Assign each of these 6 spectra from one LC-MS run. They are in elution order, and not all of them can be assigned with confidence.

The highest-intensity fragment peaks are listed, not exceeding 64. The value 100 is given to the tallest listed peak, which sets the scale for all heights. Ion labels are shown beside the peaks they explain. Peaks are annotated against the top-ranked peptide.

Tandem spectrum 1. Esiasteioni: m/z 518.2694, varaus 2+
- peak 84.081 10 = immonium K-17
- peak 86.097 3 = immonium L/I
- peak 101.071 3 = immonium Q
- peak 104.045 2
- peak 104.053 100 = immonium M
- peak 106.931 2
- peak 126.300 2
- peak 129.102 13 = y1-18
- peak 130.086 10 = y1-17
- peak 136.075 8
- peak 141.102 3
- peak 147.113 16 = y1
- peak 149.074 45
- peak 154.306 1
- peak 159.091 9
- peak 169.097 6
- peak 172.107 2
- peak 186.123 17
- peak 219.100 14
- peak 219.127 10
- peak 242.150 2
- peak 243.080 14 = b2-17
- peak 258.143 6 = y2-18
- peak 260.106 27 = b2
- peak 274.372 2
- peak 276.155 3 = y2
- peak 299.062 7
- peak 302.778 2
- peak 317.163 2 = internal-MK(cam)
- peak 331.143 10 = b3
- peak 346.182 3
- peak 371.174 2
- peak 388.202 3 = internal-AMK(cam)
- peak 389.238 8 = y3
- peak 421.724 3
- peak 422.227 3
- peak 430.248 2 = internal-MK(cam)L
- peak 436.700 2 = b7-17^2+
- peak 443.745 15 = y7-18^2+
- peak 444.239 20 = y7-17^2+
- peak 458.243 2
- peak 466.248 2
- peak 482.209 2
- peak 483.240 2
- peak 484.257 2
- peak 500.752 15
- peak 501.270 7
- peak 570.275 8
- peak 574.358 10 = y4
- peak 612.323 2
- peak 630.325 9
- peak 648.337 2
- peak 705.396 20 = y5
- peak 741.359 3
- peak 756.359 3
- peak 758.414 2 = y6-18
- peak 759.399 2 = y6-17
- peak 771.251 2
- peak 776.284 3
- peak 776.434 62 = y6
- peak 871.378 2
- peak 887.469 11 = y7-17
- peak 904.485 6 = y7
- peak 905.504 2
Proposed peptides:
- MQAMK(cam)LEK [leaning, 75%]
Measured neutral mass: 1034.524 Da

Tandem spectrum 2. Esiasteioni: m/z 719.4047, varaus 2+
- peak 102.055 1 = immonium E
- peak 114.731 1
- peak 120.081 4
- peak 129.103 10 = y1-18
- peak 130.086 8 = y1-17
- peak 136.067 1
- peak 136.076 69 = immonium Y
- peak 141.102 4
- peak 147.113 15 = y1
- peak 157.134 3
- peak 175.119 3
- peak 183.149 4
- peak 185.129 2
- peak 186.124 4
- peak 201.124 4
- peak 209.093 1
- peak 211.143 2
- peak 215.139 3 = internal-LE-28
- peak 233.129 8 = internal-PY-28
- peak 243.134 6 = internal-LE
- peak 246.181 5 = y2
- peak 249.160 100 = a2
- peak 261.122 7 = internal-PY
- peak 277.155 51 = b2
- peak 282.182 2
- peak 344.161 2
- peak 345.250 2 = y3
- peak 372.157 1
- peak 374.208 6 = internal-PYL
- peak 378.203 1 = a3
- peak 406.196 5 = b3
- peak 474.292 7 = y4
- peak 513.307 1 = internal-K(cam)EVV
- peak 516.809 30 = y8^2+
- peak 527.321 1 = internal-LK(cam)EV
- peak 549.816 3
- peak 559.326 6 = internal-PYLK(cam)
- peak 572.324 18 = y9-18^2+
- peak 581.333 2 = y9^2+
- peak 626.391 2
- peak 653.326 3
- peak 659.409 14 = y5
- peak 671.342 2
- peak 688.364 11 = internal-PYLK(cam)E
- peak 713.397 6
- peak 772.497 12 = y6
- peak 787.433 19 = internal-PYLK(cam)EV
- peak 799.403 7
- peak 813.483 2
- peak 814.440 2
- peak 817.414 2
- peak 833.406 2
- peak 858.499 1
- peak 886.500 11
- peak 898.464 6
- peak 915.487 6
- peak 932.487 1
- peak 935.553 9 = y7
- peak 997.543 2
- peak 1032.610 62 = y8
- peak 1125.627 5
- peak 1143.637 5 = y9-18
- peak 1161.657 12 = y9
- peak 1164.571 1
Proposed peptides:
- YLEPYLK(cam)EVVK [leaning, 75%]
Measured neutral mass: 1436.795 Da

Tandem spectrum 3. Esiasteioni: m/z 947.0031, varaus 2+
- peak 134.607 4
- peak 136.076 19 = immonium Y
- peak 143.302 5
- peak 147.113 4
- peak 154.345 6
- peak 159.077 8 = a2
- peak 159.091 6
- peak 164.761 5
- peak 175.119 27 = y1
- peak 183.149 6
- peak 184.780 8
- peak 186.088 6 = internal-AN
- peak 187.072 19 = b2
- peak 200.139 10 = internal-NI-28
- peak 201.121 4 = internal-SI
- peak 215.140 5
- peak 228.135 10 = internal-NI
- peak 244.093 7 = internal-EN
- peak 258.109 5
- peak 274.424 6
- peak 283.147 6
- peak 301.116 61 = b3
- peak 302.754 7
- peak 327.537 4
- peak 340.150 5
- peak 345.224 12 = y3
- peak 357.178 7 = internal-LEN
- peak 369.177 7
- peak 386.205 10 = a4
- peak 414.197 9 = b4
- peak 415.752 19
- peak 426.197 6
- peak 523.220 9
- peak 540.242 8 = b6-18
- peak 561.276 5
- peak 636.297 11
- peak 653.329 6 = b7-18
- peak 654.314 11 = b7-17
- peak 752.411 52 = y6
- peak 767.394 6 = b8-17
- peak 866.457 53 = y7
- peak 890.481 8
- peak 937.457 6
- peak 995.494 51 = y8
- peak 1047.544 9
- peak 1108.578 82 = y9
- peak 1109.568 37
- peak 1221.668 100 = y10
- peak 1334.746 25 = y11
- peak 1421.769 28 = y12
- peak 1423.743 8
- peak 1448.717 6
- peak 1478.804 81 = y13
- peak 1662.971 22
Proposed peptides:
- DANIGSIILENPFYGLR at M+1 [confident, 99%]
Bonds covered: 12 of 16
Measured neutral mass: 1891.992 Da (M+1 peak)

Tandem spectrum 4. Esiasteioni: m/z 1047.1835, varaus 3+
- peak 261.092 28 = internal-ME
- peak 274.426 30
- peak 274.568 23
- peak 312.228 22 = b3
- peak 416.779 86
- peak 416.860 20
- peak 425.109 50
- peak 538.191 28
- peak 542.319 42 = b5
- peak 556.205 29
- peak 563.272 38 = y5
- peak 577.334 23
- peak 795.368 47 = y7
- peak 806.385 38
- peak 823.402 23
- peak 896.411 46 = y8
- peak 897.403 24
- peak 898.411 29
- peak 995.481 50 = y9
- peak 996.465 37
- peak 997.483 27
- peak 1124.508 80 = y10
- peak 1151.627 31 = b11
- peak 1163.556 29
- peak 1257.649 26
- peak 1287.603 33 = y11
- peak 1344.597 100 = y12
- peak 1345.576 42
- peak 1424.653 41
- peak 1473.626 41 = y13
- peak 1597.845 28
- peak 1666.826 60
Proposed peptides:
- VIVTEVDPINALQAAMEGYEVTTMEEASK at M+1 [fairly confident, 90%]
Bonds covered: 11 of 28
Measured neutral mass: 3138.529 Da (M+1 peak)

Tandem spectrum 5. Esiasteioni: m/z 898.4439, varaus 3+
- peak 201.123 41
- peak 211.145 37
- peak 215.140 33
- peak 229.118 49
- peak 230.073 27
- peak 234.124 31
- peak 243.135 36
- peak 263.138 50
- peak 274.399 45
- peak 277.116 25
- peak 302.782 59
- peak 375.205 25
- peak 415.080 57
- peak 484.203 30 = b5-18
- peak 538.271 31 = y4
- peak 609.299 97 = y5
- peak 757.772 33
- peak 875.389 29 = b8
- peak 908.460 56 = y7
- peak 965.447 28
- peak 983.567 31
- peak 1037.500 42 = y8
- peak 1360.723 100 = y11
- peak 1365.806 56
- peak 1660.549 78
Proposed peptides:
- ESGVEMELIESQPLLEWLANNYK at M+1 [fairly confident, 85%]
Bonds covered: 6 of 22
Measured neutral mass: 2692.310 Da (M+1 peak)

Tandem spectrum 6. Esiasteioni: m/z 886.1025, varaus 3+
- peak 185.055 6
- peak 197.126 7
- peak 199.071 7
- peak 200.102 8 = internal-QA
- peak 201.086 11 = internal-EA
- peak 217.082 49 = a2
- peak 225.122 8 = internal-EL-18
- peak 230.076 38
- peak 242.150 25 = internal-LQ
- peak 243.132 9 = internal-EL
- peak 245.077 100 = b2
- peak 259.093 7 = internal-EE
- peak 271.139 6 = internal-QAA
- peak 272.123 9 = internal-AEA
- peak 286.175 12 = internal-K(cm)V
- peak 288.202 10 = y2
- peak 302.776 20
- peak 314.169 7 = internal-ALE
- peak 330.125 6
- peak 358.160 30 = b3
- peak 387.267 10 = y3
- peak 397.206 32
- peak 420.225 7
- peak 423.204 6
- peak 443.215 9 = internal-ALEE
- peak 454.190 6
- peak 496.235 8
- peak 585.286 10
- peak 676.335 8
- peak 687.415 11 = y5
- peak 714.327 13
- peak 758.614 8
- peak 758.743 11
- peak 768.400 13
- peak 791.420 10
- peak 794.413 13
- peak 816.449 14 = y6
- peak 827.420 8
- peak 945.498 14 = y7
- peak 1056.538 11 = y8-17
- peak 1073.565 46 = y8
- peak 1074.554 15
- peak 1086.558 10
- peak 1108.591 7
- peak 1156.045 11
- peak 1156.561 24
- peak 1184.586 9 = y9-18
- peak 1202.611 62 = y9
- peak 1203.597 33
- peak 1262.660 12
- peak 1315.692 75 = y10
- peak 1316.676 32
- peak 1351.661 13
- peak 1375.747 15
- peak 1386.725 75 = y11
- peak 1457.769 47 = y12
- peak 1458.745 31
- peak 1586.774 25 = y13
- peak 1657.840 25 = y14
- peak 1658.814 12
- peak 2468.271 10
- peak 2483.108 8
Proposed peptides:
- DELQAALEEAEAALEQEENK(cm)VLR [leaning, 70%]
Measured neutral mass: 2655.286 Da

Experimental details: Derived from Drosophila melanogaster. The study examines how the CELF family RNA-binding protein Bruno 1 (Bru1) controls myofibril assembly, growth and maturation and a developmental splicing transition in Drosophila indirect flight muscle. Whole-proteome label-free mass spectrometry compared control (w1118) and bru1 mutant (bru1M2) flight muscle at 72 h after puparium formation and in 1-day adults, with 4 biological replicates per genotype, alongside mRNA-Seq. Recorded for this sample: material: flight muscle. Cleavage enzyme: trypsin. The spectra come from Q Exactive HF, and fragmentation was by HCD.